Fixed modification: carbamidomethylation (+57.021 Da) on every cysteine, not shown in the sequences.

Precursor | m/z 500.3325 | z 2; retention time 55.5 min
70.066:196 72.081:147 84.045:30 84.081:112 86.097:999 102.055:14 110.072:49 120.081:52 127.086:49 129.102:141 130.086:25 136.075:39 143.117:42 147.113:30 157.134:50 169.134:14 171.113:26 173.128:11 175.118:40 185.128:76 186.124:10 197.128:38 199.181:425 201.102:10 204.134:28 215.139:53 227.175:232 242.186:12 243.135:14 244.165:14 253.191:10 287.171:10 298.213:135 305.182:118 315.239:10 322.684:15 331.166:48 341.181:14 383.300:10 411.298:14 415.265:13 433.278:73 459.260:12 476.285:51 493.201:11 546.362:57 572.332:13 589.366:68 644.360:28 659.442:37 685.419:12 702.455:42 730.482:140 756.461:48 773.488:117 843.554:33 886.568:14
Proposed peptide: ILALIK[Carbamyl]TGK, probability 0.85 or none of these, probability 0.15
PTMs: carbamylation on K6
Chemical formula: C46H86N12O12
Error: +1.6 ppm
Intensity explained: 67%
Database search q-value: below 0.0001
Species: Dreissena polymorpha
Observed mass: 998.650 Da
Order taken from the database: none
Peak identities:
  84.081 immonium K-NH3
  86.097 immonium L/I
  129.102 y1-H2O
  130.086 y1-NH3
  147.113 y1
  157.134 internal LA-CO
  185.128 internal LA
  186.124 y2-H2O
  199.181 a2
  204.134 y2
  227.175 b2
  287.171 y3-H2O
  298.213 b3
  305.182 y3
  383.300 a4
  411.298 b4
  459.260 y4-NH3
  476.285 y4
  589.366 y5
  685.419 y6-NH3
  702.455 y6
  756.461 y7-NH3
  773.488 y7
  886.568 y8

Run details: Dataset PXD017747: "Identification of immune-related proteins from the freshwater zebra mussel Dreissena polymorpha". Species of origin: Dreissena polymorpha. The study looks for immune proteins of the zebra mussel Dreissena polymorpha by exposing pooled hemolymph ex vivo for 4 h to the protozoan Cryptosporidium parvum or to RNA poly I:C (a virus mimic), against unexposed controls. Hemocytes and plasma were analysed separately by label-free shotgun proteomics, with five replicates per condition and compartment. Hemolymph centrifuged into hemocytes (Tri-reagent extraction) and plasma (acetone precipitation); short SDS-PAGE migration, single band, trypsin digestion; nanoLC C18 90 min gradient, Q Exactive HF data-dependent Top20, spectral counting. The enzyme used for digestion was trypsin. The data come from Q Exactive HF.